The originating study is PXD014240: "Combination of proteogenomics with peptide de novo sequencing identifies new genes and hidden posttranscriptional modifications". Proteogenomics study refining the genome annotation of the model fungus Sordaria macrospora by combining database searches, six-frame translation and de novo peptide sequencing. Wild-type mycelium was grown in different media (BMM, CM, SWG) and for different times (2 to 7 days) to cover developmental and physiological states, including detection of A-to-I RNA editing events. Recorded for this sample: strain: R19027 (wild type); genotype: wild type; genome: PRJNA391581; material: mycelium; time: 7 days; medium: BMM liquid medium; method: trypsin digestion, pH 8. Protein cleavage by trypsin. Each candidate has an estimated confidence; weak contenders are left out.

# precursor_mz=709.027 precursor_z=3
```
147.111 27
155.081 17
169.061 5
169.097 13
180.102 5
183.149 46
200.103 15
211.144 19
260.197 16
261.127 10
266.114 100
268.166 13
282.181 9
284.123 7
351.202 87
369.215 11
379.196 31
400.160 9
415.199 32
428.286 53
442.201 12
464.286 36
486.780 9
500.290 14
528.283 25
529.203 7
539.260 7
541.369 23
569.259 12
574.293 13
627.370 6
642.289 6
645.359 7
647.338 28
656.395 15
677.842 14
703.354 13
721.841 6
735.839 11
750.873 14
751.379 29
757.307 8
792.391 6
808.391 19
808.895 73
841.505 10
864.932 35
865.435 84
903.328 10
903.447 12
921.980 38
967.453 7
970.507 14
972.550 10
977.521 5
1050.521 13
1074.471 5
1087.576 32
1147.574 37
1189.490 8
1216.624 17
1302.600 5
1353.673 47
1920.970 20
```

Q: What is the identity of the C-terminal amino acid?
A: That is lysine (K).

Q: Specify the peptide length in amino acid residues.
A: A total of 19 residues.

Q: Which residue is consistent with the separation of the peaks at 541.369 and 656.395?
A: Gap: 115.026 | Match: aspartate (D) | Residue mass: 115.027

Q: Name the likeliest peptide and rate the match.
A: EGPLLDFHEDMGKDLPAIK
Match confidence: high

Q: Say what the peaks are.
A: {"147.111": "y1", "169.061": "b2-H2O", "260.197": "y2", "266.114": "b3-H2O", "268.166": "internal-GPL", "282.181": "internal-LPA", "284.123": "b3", "379.196": "b4-H2O", "400.160": "internal-DFH", "428.286": "y4", "486.780": "y9(2+)", "529.203": "internal-DFHE", "541.369": "y5", "656.395": "y6", "703.354": "parent-NH3(3+)", "750.873": "y13(2+)", "808.391": "y14(2+)", "841.505": "y8", "864.932": "y15(2+)", "972.550": "y9", "1087.576": "y10", "1216.624": "y11", "1353.673": "y12", "1920.970": "y17-H2O"}

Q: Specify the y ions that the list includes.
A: y1, y2, y4, y5, y6, y8, y9, y10, y11, y12, y13, y14 and y15.